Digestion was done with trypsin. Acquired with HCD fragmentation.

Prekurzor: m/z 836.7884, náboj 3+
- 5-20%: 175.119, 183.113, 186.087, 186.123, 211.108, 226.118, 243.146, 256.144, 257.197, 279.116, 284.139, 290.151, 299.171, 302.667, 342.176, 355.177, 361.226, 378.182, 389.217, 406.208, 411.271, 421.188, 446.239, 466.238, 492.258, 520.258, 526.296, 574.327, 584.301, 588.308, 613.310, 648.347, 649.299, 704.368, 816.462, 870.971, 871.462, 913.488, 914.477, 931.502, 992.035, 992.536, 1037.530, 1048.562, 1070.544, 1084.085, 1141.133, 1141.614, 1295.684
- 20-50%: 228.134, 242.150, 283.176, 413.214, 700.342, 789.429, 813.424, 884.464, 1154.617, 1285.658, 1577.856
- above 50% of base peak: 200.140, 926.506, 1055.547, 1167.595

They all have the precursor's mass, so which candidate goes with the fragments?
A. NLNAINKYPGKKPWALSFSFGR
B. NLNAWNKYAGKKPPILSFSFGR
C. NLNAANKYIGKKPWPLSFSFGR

Option: A; peptide: NLNAINKYPGKKPWALSFSFGR.

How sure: 0.99
Assignments: 175.119 = y1; 186.087 = internal NA; 186.123 = internal GK; 200.140 = a2; 211.108 = b2-17; 228.134 = b2; 243.146 = internal NK; 256.144 = internal PW-28; 257.197 = internal KK; 283.176 = internal PGK; 284.139 = internal PW; 299.171 = internal LNA; 342.176 = b3; 355.177 = internal PWA; 389.217 = internal KYP; 406.208 = internal NKY; 411.271 = internal PGKK; 413.214 = b4; 446.239 = internal KYPG; 466.238 = y4; 526.296 = b5; 584.301 = y10^2; 613.310 = y5; 648.347 = y11^2; 700.342 = y6; 789.429 = y14^2; 813.424 = y7; 870.971 = y15^2; 884.464 = y8; 913.488 = b8-18; 914.477 = b8-17; 926.506 = y16-17^2; 931.502 = b8; 992.035 = y17^2; 992.536 = y17^2 M+1; 1048.562 = y18^2; 1070.544 = y9; 1084.085 = y19^2; 1141.133 = y20^2; 1167.595 = y10; 1295.684 = y11; 1577.856 = y14